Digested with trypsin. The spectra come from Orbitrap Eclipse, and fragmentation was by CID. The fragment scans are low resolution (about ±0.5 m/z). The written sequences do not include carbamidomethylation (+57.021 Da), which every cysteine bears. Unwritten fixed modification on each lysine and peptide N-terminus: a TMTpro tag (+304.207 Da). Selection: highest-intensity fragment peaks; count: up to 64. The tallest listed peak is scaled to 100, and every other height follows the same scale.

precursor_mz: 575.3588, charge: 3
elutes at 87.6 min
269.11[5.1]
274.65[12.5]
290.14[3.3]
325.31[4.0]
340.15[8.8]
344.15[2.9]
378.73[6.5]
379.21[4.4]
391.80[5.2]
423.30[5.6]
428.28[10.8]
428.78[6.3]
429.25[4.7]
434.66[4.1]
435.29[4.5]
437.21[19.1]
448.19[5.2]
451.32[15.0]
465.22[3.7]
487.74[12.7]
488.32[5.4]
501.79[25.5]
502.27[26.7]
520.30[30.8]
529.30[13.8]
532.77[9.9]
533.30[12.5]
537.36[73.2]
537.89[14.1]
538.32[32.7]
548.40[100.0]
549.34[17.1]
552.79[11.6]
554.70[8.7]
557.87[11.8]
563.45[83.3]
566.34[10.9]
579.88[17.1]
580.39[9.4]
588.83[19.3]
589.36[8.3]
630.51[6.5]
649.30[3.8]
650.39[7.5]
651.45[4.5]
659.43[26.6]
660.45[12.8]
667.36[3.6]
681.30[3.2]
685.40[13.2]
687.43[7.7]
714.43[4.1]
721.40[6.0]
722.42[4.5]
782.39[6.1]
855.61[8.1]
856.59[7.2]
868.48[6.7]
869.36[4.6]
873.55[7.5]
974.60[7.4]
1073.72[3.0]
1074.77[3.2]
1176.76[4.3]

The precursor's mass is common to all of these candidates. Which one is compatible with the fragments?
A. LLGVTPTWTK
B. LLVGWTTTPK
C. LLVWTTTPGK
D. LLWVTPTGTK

(B)

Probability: 99%
Ions assigned:
m/z 451.32: y1
m/z 548.40: y2
m/z 274.65: y2 2+
m/z 649.30: y3
m/z 325.31: y3 2+
m/z 630.51: b3
m/z 687.43: b4
m/z 873.55: b5
m/z 437.21: b5 2+
m/z 974.60: b6
m/z 487.74: b6 2+
m/z 1176.76: b8
m/z 855.61: b5-H2O
m/z 428.28: b5-H2O 2+
m/z 529.30: b7-H2O 2+
m/z 579.88: b8-H2O 2+
m/z 659.43: a4
m/z 549.34: y2 13C